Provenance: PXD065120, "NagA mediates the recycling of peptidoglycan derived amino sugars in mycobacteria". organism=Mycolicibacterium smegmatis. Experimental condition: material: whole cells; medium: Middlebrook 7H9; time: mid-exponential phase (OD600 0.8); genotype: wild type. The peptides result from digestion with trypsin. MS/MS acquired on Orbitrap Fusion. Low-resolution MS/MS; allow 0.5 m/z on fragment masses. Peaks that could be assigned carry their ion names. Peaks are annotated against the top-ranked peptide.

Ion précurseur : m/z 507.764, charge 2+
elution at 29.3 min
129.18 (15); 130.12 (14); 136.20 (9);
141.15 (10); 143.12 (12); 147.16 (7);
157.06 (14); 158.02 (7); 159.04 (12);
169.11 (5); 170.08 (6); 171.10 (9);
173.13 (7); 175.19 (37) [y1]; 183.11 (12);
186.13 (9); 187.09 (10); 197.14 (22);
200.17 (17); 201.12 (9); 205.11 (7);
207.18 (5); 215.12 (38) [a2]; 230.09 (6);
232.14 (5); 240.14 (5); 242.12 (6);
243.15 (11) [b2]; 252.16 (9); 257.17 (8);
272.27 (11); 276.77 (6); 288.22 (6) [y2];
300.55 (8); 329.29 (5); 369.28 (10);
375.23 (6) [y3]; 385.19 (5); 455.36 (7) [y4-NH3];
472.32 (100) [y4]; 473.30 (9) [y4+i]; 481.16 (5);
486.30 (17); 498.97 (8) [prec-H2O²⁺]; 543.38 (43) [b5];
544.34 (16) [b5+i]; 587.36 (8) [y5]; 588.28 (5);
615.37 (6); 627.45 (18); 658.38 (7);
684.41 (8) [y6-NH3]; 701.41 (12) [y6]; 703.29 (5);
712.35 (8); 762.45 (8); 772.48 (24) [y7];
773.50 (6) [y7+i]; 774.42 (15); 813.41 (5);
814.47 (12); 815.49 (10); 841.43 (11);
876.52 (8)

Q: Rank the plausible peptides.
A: ELANDPSLR
Chance of being right: 0.99

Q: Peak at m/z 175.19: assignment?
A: The peak at m/z 175.19 is y1: the last residue (R), charge 1+.

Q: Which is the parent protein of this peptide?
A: Formyl-CoA:oxalate CoA-transferase (frc, I7G1A9), residues 368 to 376.

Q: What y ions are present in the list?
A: y1, y2, y3, y4, y5, y6 and y7.